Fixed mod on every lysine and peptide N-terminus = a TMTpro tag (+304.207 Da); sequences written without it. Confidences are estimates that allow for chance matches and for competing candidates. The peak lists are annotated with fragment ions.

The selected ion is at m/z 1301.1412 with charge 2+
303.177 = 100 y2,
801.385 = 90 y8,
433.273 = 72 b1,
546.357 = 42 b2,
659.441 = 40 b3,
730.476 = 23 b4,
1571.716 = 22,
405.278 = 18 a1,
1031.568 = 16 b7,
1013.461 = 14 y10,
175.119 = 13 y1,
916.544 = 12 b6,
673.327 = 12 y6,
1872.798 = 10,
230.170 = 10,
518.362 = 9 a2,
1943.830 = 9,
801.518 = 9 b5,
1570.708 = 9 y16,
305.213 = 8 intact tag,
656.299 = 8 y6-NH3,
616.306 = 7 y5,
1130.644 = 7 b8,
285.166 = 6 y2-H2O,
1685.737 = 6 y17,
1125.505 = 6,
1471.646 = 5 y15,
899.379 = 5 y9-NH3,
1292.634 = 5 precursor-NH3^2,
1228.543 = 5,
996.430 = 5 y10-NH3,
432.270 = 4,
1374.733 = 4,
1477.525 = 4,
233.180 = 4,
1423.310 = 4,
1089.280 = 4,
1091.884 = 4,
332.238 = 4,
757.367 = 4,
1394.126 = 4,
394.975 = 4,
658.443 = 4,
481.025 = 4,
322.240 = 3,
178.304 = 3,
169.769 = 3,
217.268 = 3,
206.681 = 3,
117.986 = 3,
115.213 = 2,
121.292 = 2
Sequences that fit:
1. QILAADDVGDASQPDGAGPTDQR | 99%
Mods: only the fixed ones | Chemical formula: C101[13C]7H174N30[15N]2O42 | Calculated monoisotopic mass: 2600.2639 Da | Mass error: +1.5 ppm | Share of listed intensity explained: 80% | Neutral mass: 2600.268 Da | Residues the ladder does not order: G9-Q13, P14-D15, G16-A17, P19-D21

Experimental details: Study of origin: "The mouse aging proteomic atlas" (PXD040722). The specimen is from Mus musculus. Conditions of this sample: strain: C57BL/6J; genotype: wild type; mixed in run: ages 6, 15, 24 and 30 months. The digesting enzyme was trypsin. Spectrometer: Orbitrap Fusion Lumos.